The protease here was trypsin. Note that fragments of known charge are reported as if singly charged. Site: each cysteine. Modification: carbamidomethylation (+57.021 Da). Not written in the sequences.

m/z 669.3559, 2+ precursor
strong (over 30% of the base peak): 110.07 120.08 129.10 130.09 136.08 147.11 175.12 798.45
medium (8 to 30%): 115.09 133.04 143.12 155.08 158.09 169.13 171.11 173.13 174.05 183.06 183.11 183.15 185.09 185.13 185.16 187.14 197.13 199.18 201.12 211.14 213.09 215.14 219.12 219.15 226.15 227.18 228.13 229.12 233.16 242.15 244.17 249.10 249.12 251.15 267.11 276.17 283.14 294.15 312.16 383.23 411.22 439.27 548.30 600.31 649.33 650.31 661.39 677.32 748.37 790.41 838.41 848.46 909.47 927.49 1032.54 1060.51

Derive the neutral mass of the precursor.
Evaluating 2 × (m/z − 1.00728) gives 1336.697 Da.

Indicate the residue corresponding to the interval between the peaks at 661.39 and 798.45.
Subtraction gives 137.06, which matches the residue mass of histidine (H) (137.06).

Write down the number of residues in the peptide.
The peptide has 12 residues.

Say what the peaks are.
147.11 = y1, 548.30 = y5, 661.39 = y6, 798.45 = y7, 927.49 = y8, 312.16 = b3, 411.22 = b4, 677.32 = b6, 790.41 = b7, 129.10 = y1-H2O, 130.09 = y1-NH3, 909.47 = y8-H2O, 294.15 = b3-H2O, 1060.51 = b10-H2O, 383.23 = a4, 649.33 = a6, 110.07 = immonium H

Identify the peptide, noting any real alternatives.
(-17.03)-QSLVEHLSNSLK, confident, 99%